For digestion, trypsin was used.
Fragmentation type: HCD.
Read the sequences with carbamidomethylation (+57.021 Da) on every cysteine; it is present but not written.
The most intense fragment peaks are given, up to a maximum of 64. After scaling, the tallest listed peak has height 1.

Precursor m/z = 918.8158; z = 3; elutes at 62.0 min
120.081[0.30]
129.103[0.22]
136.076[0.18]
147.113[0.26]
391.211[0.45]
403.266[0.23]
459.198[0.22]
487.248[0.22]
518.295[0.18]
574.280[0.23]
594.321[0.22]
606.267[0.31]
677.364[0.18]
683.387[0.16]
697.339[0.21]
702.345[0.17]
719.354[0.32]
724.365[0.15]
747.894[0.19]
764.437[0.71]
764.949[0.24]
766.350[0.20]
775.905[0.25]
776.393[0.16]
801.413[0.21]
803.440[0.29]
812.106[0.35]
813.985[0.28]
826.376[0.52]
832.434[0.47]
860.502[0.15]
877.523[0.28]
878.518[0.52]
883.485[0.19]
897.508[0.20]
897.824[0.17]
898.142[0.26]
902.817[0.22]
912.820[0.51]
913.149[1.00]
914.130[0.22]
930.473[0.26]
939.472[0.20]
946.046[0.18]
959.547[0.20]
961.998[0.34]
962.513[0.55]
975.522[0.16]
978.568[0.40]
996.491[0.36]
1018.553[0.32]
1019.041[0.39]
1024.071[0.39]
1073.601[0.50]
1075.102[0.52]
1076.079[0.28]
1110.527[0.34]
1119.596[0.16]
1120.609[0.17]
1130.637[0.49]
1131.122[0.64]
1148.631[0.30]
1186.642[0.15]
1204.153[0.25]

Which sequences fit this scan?
YGTHFLLSATLGGEESLTIFVDKQK
Match confidence: 99%

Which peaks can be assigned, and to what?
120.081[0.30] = imm(F)
129.103[0.22] = y(1)-H2O
136.076[0.18] = imm(Y)
147.113[0.26] = y(1)
391.211[0.45] = ?
403.266[0.23] = y(3)
459.198[0.22] = b(4)
487.248[0.22] = ?
518.295[0.18] = y(4)
574.280[0.23] = ?
594.321[0.22] = ?
606.267[0.31] = b(5)
677.364[0.18] = ?
683.387[0.16] = ?
697.339[0.21] = ?
702.345[0.17] = ?
719.354[0.32] = b(6)
724.365[0.15] = b(14) 2+
747.894[0.19] = ?
764.437[0.71] = y(6)
764.949[0.24] = ?
766.350[0.20] = ?
775.905[0.25] = y(14) 2+
776.393[0.16] = ?
801.413[0.21] = ?
803.440[0.29] = ?
812.106[0.35] = ?
813.985[0.28] = ?
826.376[0.52] = ?
832.434[0.47] = b(7)
860.502[0.15] = y(7)-NH3
877.523[0.28] = y(7)
878.518[0.52] = ?
883.485[0.19] = ?
897.508[0.20] = ?
897.824[0.17] = ?
898.142[0.26] = ?
902.817[0.22] = ?
912.820[0.51] = parent-H2O 3+
913.149[1.00] = parent-NH3 3+
914.130[0.22] = ?
930.473[0.26] = b(18)-H2O 2+
939.472[0.20] = b(18) 2+
946.046[0.18] = ?
959.547[0.20] = ?
961.998[0.34] = y(18) 2+
962.513[0.55] = ?
975.522[0.16] = ?
978.568[0.40] = y(8)
996.491[0.36] = ?
1018.553[0.32] = y(19) 2+
1019.041[0.39] = ?
1024.071[0.39] = ?
1073.601[0.50] = ?
1075.102[0.52] = y(20) 2+
1076.079[0.28] = ?
1110.527[0.34] = ?
1119.596[0.16] = ?
1120.609[0.17] = ?
1130.637[0.49] = ?
1131.122[0.64] = ?
1148.631[0.30] = y(21) 2+
1186.642[0.15] = b(11)-H2O
1204.153[0.25] = ?

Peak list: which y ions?
y1, y3, y4, y6, y7, y8, y14, y18, y19, y20 and y21.

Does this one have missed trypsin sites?
1 missed: after K23.

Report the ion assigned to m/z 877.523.
You are looking at y(7) at m/z 877.523, which corresponds to the last 7 residues (IFVDKQK), charge 1+.